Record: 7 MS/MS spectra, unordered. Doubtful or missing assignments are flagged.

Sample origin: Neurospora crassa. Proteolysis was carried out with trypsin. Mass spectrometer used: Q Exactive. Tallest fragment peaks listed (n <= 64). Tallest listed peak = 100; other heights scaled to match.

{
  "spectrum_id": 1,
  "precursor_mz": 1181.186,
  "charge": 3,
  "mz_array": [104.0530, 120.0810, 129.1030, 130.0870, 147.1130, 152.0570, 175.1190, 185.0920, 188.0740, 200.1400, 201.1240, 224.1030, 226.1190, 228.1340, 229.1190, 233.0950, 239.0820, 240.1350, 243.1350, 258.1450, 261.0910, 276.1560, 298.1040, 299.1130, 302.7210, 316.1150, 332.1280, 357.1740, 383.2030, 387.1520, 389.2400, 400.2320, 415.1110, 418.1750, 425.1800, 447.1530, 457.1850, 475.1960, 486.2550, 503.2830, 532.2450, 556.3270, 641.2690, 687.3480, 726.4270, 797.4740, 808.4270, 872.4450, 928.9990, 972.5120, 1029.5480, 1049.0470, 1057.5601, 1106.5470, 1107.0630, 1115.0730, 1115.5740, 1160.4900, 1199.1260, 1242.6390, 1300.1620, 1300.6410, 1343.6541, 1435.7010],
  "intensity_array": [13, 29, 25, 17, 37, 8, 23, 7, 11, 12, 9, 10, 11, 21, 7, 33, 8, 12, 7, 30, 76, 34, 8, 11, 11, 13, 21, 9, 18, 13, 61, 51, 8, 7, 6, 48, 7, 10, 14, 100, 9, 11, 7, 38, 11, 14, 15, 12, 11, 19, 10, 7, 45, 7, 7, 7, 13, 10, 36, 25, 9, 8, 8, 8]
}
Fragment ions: {"y1 +R": 175.1190, "y3 +PQ": 400.2320, "y5 +GV": 556.3270, "y7 +GL": 726.4270, "y8 +A": 797.4740, "y21++": 1106.5470, "y3-NH3": 383.2030, "y10-H3PO4": 1029.5480, "y16-H3PO4++": 808.4270, "y17-H3PO4++": 872.4450, "y18-H3PO4++": 928.9990, "y19-H3PO4++": 972.5120, "y21-H3PO4++": 1057.5601, "y22-H3PO4++": 1115.0730, "y24-H3PO4++": 1199.1260, "y25-H3PO4++": 1242.6390, "y26-H3PO4++": 1300.1620, "y27-H3PO4++": 1343.6541, "y29-H3PO4++": 1435.7010, "b5-H3PO4": 418.1750, "b6-H3PO4": 475.1960, "internal GLG": 228.1340, "internal GLS-H2O": 240.1350, "internal GLS": 258.1450, "internal PSSD": 387.1520, "F immonium": 120.0810, "y22-H3PO4++ 13C": 1115.5740}
Sequence: FS[+79.9663]GGSGPSSDSPADGLSLQSTAGNRYS[+79.9663]AGLGVPQR selected as M+1 - 0.30; else FSGGS[+79.9663]GPSSDSPADGLSLQSTAGNRYS[+79.9663]AGLGVPQR selected as M+1 - 0.25; else FSGGSGPS[+79.9663]SDSPADGLSLQSTAGNRYS[+79.9663]AGLGVPQR selected as M+1 - 0.10; else FS[+79.9663]GGSGPSSDSPADGLSLQS[+79.9663]TAGNRYSAGLGVPQR selected as M+1 - 0.05
The fragments leave the site open.
Precursor neutral mass: 3540.536 Da (M+1 peak)

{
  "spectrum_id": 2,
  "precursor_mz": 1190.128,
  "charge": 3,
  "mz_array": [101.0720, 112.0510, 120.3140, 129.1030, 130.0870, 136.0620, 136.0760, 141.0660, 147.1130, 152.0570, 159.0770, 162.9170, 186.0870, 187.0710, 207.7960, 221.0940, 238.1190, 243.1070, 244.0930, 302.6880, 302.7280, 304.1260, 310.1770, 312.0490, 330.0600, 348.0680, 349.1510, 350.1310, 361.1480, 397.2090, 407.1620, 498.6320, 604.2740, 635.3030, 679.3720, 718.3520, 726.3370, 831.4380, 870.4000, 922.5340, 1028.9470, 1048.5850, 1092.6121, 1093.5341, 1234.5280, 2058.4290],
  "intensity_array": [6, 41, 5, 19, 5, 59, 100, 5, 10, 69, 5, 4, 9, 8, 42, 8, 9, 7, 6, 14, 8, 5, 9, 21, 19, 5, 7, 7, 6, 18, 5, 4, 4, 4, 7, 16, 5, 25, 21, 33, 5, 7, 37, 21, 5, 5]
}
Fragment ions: {"y1 +K": 147.1130, "y2 +Y": 310.1770, "y3 +S": 397.2090, "y6 +SNQ": 726.3370, "y8 +GS": 870.4000, "y11 +SNY": 1234.5280, "b2 +GE": 187.0710, "b3 +Y": 350.1310, "b4 +G": 407.1620, "y1-H2O": 129.1030, "y1-NH3": 130.0870, "a2": 159.0770, "internal GQG": 243.1070, "internal YGQ": 349.1510, "Q immonium": 101.0720, "Y immonium": 136.0760}
Sequence: GEYGQGSSNYGSEDRDNEYGS[+79.9663]SNYGSSNQSYK selected as M+2 - 0.20; else GEYGQGS[+79.9663]SNYGSEDRDNEYGSSNYGSSNQSYK selected as M+2 - 0.15; else GEYGQGSSNYGS[+79.9663]EDRDNEYGSSNYGSSNQSYK selected as M+2 - 0.15; else GEYGQGSS[+79.9663]NYGSEDRDNEYGSSNYGSSNQSYK selected as M+2 - 0.15
The fragments leave the site open.
Precursor neutral mass: 3567.362 Da (M+2 peak)

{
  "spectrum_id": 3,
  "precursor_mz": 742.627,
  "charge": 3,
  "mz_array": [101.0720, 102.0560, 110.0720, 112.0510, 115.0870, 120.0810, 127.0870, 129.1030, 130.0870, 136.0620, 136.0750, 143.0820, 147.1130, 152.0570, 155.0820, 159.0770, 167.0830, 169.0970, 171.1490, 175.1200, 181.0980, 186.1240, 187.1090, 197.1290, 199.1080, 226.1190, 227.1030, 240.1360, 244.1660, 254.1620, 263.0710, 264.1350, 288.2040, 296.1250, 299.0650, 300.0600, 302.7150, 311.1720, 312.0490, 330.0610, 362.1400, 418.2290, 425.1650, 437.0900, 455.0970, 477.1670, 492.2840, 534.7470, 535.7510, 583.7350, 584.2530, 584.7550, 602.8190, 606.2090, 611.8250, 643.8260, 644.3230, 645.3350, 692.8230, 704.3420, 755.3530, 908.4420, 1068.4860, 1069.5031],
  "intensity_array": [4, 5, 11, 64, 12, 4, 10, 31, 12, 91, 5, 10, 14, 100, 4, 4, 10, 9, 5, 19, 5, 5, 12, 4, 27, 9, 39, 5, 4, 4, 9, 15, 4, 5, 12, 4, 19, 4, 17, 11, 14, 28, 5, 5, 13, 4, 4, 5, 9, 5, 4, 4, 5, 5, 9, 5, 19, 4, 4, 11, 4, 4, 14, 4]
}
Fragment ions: {"y1 +K": 147.1130, "y4 +PSS": 418.2290, "y6 +PE": 644.3230, "y10++": 583.7350, "b2 +M[+15.9949]D": 263.0710, "b3 +V": 362.1400, "b4 +D": 477.1670, "b5 +E": 606.2090, "y1-H2O": 129.1030, "y1-NH3": 130.0870, "y7-H2O": 755.3530, "y10-H3PO4": 1068.4860, "y10-H3PO4++": 534.7470, "E immonium": 102.0560}
Sequence: M[+15.9949]DVDEPEPEPES[+79.9663]EPEPSSK selected as M+2 - 0.90
Elemental formula: C88H135N20O43PS; Cleavages seen: 8 of 18; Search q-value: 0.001; Source protein: XRCC4 coiled-coil domain-containing protein (NCU01581, Q1K4W5); Species: Neurospora crassa; Precursor neutral mass: 2224.859 Da (M+2 peak)

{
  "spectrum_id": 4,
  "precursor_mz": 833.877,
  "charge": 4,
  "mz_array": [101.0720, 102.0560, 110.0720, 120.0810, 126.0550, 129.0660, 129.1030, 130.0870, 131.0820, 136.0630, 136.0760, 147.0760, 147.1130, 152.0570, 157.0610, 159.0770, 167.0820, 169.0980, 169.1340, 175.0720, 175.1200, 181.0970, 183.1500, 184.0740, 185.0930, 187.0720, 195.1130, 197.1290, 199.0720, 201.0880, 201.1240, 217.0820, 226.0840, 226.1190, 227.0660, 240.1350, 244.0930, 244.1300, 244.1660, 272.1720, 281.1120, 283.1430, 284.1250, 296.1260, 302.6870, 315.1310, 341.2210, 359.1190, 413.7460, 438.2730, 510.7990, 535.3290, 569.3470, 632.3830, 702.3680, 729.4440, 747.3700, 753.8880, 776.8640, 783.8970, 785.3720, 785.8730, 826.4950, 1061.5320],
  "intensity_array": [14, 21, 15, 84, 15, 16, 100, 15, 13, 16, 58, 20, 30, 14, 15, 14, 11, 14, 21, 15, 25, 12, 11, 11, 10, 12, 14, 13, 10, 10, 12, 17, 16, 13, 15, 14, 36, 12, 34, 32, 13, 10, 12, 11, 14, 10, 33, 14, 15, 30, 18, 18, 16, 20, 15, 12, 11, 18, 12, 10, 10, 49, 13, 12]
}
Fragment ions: {"y1 +K": 147.1130, "y2 +P": 244.1660, "y3 +P": 341.2210, "y4 +P": 438.2730, "y5 +P": 535.3290, "y6 +P": 632.3830, "y7 +P": 729.4440, "y8 +P": 826.4950, "y8++": 413.7460, "y10++ +PP": 510.7990, "b2 +SS": 175.0720, "y1-H2O": 129.1030, "y1-NH3": 130.0870, "b2-H2O": 157.0610, "b3-H2O": 244.0930, "b4-H2O": 315.1310, "a2": 147.0760, "internal DQD": 359.1190, "Q immonium": 101.0720, "E immonium": 102.0560, "H immonium": 110.0720}
Sequence: SSSADQDVVMTGTDEHEKDPT[+79.9663]PPPPPPPPPK selected as M+2 - 0.50; else SSSADQDVVMT[+79.9663]GTDEHEKDPTPPPPPPPPPK selected as M+2 - 0.15; else SSSADQDVVMTGT[+79.9663]DEHEKDPTPPPPPPPPPK selected as M+2 - 0.10; else SSS[+79.9663]ADQDVVMTGTDEHEKDPTPPPPPPPPPK selected as M+2 - 0.05
The fragments leave the site open.
Precursor neutral mass: 3331.479 Da (M+2 peak)

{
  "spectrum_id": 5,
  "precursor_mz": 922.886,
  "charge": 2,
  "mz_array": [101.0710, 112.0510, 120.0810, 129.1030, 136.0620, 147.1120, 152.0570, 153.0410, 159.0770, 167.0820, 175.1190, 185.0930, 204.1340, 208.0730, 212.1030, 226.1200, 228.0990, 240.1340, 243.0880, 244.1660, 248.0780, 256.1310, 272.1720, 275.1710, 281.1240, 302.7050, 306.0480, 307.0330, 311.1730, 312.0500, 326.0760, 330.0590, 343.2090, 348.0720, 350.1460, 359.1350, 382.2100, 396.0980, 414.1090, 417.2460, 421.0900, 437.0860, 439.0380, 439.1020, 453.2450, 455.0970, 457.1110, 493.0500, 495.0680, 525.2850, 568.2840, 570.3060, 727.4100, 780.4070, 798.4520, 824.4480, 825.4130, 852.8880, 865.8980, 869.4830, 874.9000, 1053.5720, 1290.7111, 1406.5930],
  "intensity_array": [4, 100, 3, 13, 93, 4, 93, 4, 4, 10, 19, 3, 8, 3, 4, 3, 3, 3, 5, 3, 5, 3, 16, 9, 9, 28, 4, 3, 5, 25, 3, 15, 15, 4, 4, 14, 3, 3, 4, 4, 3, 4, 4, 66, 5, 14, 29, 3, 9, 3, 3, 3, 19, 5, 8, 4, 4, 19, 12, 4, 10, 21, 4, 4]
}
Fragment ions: {"y1 +K": 147.1120, "y2 +G": 204.1340, "y3 +A": 275.1710, "y5 +AA": 417.2460, "y9": 727.4100, "y10 +A": 798.4520, "y11 +A": 869.4830, "y13 +PS": 1053.5720, "b3 +S[+79.9663]AS": 326.0760, "y1-H2O": 129.1030, "b3-H3PO4": 228.0990}
Sequence: S[+79.9663]ASSS[+79.9663]PNPSAAPAAAAAAGK selected as M+1 - 0.40; else SAS[+79.9663]SS[+79.9663]PNPSAAPAAAAAAGK selected as M+1 - 0.30; else SASS[+79.9663]S[+79.9663]PNPSAAPAAAAAAGK selected as M+1 - 0.10; else S[+79.9663]ASS[+79.9663]SPNPSAAPAAAAAAGK selected as M+1 - 0.05
The fragments leave the site open.
Source protein: Vacuolar protein sorting-associated protein 51 homolog (NCU06084, Q7S488); Species: Neurospora crassa; Precursor neutral mass: 1843.757 Da (M+1 peak)

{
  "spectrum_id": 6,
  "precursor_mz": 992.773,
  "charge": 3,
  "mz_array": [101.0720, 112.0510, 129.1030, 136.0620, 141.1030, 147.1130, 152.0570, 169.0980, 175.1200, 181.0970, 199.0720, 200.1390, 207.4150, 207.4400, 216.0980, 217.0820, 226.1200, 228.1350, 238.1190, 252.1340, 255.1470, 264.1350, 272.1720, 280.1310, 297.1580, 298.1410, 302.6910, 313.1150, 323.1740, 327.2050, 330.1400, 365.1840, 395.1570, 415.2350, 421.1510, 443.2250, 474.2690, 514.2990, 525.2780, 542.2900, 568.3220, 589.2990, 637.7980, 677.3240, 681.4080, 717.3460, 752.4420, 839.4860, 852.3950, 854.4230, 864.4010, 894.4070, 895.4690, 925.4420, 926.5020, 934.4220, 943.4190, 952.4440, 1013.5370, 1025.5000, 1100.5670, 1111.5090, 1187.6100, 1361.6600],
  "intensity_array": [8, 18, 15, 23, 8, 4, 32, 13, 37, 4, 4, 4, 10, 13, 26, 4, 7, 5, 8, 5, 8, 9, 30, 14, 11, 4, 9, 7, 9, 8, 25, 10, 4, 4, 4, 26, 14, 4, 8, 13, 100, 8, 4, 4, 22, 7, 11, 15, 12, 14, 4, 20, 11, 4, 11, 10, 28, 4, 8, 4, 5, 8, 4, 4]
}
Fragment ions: {"y1 +R": 175.1200, "y2 +P": 272.1720, "y5 +PAQ": 568.3220, "y6 +L": 681.4080, "y7 +A": 752.4420, "y8 +S": 839.4860, "y9 +S": 926.5020, "y10 +S": 1013.5370, "y11 +S": 1100.5670, "y12 +S": 1187.6100, "y14 +SS": 1361.6600, "b2 +SQ": 216.0980, "b3 +N": 330.1400, "b4 +L": 443.2250, "b5 +V": 542.2900, "y2-NH3": 255.1470, "y19-NH3++": 934.4220, "b2-NH3": 199.0720, "b3-NH3": 313.1150, "a5": 514.2990, "internal PA-CO": 141.1030, "internal PA": 169.0980, "internal NL-CO": 200.1390, "internal QP": 226.1200, "internal NL": 228.1350, "internal PAQ": 297.1580, "internal NLV": 327.2050, "Q immonium": 101.0720}
Sequence: SQNLVST[+79.9663]PPST[+79.9663]PSGTSSSSSSSALPAQPR selected as M+1 - 0.25; else SQNLVS[+79.9663]TPPST[+79.9663]PSGTSSSSSSSALPAQPR selected as M+1 - 0.10; else SQNLVST[+79.9663]PPS[+79.9663]TPSGTSSSSSSSALPAQPR selected as M+1 - 0.10; else SQNLVST[+79.9663]PPSTPS[+79.9663]GTSSSSSSSALPAQPR selected as M+1 - 0.05
The fragments leave the site open.
Precursor neutral mass: 2975.297 Da (M+1 peak)

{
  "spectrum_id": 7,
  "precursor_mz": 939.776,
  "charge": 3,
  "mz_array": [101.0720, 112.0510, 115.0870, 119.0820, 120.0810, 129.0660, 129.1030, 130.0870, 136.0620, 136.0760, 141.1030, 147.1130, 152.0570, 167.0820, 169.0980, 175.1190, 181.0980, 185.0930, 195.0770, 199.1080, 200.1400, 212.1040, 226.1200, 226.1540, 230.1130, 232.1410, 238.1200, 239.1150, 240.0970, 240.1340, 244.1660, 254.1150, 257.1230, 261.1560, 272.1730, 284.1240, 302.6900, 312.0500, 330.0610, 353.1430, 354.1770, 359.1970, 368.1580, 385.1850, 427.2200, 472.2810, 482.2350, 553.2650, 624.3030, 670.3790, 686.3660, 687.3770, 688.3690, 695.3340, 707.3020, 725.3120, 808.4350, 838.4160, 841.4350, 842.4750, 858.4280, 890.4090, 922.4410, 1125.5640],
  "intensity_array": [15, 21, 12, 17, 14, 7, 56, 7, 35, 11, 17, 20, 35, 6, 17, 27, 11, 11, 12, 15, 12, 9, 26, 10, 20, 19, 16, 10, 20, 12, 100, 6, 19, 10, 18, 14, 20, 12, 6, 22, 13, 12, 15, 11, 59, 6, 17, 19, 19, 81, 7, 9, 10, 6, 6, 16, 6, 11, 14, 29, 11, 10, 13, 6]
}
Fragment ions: {"y1 +K": 147.1130, "y2 +P": 244.1660, "y3 +D": 359.1970, "y4 +L": 472.2810, "y6 +PT": 670.3790, "y1-H2O": 129.1030, "y1-NH3": 130.0870, "y2-H2O": 226.1540, "b2-H3PO4": 185.0930, "internal PAD": 284.1240, "internal PQQ": 354.1770, "internal QQQ": 385.1850, "internal PTLD": 427.2200, "internal PQQQ": 482.2350, "Q immonium": 101.0720}
Sequence: T[+79.9663]TSPADSTPQQQQQQQQAIPTLDPK selected as M+1 - 0.25; else TTSPADST[+79.9663]PQQQQQQQQAIPTLDPK selected as M+1 - 0.20; else TT[+79.9663]SPADSTPQQQQQQQQAIPTLDPK selected as M+1 - 0.10; else TTSPADS[+79.9663]TPQQQQQQQQAIPTLDPK selected as M+1 - 0.10
The fragments leave the site open.
Precursor neutral mass: 2816.306 Da (M+1 peak)